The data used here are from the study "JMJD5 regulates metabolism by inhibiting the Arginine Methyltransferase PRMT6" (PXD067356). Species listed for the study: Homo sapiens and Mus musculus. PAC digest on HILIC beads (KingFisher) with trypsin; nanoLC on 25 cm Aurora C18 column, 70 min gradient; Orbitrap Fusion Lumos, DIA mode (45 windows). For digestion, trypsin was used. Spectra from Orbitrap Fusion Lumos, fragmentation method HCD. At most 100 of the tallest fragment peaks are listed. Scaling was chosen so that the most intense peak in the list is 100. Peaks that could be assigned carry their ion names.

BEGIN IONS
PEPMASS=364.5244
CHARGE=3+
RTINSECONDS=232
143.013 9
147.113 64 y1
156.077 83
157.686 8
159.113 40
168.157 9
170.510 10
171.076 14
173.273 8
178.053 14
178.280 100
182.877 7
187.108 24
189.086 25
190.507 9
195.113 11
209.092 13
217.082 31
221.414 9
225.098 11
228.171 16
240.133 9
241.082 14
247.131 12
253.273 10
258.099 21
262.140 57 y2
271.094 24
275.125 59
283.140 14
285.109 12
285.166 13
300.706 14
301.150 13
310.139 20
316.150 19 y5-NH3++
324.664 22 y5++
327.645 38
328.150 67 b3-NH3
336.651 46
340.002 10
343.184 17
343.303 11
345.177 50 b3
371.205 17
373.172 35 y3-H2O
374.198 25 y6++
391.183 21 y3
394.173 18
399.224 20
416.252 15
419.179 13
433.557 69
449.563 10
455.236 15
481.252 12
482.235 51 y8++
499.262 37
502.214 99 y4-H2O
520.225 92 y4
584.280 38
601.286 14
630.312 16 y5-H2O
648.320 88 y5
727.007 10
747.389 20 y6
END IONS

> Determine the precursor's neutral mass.
1090.551 Da, where the mass equals 3 times (m/z − 1.00728).

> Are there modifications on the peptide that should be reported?
No, there is none to report.

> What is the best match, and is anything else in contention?
KTDVKEEDK - 0.99

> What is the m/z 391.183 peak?
The ion y3 gives the peak at m/z 391.183; it corresponds to the last 3 residues (EDK), charge 1+.